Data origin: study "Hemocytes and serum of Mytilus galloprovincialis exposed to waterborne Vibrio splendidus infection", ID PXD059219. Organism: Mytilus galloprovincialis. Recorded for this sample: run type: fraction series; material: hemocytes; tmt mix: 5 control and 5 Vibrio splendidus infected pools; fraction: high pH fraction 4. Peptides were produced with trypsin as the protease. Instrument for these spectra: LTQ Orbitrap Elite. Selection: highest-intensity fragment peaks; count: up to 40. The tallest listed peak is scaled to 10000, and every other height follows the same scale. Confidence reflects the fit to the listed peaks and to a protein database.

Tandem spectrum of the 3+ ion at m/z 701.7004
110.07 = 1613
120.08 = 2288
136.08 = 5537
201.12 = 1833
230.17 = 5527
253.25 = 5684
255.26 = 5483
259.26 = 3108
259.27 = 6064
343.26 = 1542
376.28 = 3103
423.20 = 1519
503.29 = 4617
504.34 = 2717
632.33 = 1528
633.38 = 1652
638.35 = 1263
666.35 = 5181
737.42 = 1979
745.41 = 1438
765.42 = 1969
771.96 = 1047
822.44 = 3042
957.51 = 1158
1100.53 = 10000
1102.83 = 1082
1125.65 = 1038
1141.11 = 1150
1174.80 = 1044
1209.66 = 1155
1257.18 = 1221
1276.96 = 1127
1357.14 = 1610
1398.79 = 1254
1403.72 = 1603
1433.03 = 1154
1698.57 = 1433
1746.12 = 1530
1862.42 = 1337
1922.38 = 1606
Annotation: 136.08: Imm-Y, 230.17: whole tag, 343.26: b1, 376.28: y1, 503.29: b2, 504.34: y2, 632.33: y8-H2O^2+, 633.38: y3, 638.35: a3, 666.35: b3, 737.42: a4, 765.42: b4, 822.44: b5, 1100.53: b7
Plausible peptides:
* [TMT6plex]-LC[Carbamidomethyl]YVGYDIEQEQK[TMT6plex] | near certain
Modifications: a TMT 6/10/11-plex tag on the N-terminus, carbamidomethylation on C2 and a TMT 6/10/11-plex tag on K13 | Elemental formula: C88[13C]8H149N19[15N]2O29S | Calculated monoisotopic mass: 2102.0760 Da | Explained intensity: 50% | Residues whose order the peaks leave open: Y6-D7, I8-Q10